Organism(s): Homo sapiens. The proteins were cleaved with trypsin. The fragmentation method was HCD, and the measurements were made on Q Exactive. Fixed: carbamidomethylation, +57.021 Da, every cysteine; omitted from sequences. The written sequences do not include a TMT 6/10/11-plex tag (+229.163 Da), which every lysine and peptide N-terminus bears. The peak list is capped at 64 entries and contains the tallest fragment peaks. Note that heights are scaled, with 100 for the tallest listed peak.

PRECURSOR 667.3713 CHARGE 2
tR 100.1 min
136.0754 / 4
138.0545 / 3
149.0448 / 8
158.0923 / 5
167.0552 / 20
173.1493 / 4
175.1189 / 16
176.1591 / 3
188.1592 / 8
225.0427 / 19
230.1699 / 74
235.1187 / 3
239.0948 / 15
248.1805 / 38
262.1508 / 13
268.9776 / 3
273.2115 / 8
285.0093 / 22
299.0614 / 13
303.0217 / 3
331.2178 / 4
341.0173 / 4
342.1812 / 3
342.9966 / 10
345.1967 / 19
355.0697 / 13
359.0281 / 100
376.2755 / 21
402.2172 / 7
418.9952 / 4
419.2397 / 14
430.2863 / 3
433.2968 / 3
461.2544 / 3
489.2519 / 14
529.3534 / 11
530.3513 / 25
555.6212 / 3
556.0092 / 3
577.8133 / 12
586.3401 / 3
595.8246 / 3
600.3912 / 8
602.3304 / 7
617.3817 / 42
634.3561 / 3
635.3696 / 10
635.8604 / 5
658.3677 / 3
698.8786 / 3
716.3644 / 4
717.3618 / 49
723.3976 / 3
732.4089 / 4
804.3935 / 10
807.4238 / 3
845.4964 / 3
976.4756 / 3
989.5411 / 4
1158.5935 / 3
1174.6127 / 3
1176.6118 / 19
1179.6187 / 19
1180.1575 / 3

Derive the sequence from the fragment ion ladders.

With m/z 667.3713 and charge 2+, the precursor has a neutral mass of 1332.728 Da.

y ions in order from the C-terminus, measured from water plus a proton (19.018):
y1 376.2755: +357.2577 = K(+229.16)
y2 433.2968: +57.0213 = G
y3 530.3513: +97.0545 = P
y4 617.3817: +87.0304 = S
y5 732.4089: +115.0272 = D
y6 845.4964: +113.0875 = L/I
y8 989.5411: +144.0447 = maybe G + S; order not shown
Between the last y ion and the whole peptide (MH+): 344.19 = possibly D, after taking off the terminal +229.16

We read the b series from the N-terminus, starting from a proton (1.007):
b1 345.1967: +344.1894 = possibly D, after taking off the terminal +229.16
b2 402.2172: +57.0205 = G
b3 489.2519: +87.0347 = S
b4 602.3304: +113.0785 = L/I
b5 717.3618: +115.0314 = D
b6 804.3935: +87.0317 = S
Subtract the last b ion from the whole peptide (MH+, less water): 511.33 = an unresolved gap

So far the sequence reads [gap 344.1894]GSLDSPGK, with masses in place of the unread parts. L stands for leucine or isoleucine, which have the same mass.

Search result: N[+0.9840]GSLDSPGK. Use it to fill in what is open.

344.1894 Da is [+229.1629]-N[+0.9840], whose residues add up to 344.190.
The whole peptide comes to 1332.729 Da, against 1332.728 measured.

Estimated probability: 99%
What each peak is: intact tag at 230.1699, b1 at 345.1967, y1 at 376.2755, b2 at 402.2172, y2 at 433.2968, a3 at 461.2544, b3 at 489.2519, y3 at 530.3513, b4 at 602.3304, y4 at 617.3817, prec-H2O 2+ at 658.3677, b5 at 717.3618, y5 at 732.4089, b6 at 804.3935, y6 at 845.4964, y8 at 989.5411